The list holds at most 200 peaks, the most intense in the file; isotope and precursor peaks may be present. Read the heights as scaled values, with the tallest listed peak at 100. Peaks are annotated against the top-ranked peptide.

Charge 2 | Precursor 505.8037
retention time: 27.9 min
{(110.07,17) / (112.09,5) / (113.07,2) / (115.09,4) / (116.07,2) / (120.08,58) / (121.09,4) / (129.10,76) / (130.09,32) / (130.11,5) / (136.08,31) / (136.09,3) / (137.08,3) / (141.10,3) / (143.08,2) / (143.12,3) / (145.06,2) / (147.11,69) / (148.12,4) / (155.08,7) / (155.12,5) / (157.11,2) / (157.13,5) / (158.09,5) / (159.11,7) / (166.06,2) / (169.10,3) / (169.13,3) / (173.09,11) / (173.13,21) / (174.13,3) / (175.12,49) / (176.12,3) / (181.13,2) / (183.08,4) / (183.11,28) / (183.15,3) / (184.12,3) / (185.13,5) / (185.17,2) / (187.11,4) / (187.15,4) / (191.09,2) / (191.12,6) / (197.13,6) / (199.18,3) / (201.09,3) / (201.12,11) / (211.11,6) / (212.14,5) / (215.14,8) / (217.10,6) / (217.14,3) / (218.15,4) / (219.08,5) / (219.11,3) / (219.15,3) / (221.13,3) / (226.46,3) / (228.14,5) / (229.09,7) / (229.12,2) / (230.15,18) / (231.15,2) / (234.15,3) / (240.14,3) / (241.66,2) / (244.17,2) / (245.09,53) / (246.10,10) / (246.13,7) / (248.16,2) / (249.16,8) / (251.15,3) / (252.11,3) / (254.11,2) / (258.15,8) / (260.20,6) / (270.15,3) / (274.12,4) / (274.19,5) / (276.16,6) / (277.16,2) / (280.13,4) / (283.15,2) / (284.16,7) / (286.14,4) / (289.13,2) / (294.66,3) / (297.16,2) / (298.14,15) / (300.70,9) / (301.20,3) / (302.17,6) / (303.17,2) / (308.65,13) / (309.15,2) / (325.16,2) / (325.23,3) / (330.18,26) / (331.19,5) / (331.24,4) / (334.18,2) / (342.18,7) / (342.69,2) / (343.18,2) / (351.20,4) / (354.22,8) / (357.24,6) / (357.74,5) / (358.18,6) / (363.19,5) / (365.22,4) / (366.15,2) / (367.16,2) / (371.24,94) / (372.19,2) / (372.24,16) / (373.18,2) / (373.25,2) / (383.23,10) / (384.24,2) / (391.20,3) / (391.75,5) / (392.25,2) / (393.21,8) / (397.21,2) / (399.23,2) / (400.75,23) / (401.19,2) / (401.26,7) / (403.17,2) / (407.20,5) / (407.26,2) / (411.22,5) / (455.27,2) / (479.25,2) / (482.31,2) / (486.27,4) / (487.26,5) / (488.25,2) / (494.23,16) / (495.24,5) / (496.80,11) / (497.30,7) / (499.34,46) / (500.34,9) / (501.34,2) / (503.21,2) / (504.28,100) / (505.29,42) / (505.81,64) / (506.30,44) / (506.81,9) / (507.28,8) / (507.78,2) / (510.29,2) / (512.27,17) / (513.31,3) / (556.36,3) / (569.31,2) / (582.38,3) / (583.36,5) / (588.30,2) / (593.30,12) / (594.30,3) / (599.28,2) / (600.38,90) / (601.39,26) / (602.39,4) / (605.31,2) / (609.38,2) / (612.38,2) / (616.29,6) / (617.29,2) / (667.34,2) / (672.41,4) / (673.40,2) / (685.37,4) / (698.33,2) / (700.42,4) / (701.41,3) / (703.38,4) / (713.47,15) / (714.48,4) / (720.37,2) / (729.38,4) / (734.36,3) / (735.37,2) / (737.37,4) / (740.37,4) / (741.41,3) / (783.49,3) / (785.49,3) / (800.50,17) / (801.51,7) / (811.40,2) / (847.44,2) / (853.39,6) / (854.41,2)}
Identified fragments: imm(R-NH3) 112.09, y(1)-H2O 157.11, y(1)-NH3 158.09, y(1) 175.12, y(1) 13C 176.12, a(2) 183.11, a(2) 13C 184.12, b(2) 211.11, y(4)-NH3++ 241.66, a(3) 270.15, y(2) 274.19, b(3)-H2O 280.13, internal SLT-H2O 284.16, b(3) 298.14, y(5)++ 300.70, y(5)++ 13C 301.20, internal SLT 302.17, internal SLT 13C 303.17, internal KPV 325.23, y(3)-NH3 354.22, y(6)++ 357.24, y(6)++ 13C 357.74, y(3) 371.24, y(3) 13C 372.24, y(3) 13C2 373.25, a(4) 383.23, a(4) 13C 384.24, y(7)-H2O++ 391.75, y(7)-H2O++ 13C 392.25, b(4)-H2O 393.21, y(7)++ 400.75, y(7)++ 13C 401.26, b(4) 411.22, y(4)-NH3 482.31, parent-H2O++ 496.80, parent-H2O++ 13C 497.30, y(4) 499.34, y(4) 13C 500.34, y(4) 13C2 501.34, parent++ 505.81, parent++ 13C 506.30, b(5) 512.27, y(5)-NH3 583.36, y(5) 600.38, y(5) 13C 601.39, y(5) 13C2 602.39, y(6) 713.47, y(6) 13C 714.48, y(7) 800.50, y(7) 13C 801.51
Matches: {"[Gln->pyro-Glu]-QVSLTKPVR": "99%"}
Modifications: cyclisation to pyroglutamate on the N-terminus
Elemental formula: C45H79N13O13
Theoretical neutral mass: 1009.5920 Da
Mass error: +0.8 ppm
Share of listed intensity explained: 40%
Neutral mass: 1009.593 Da
Order taken from the database: Q1-V2

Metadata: Digest: trypsin. Fragmentation method: HCD.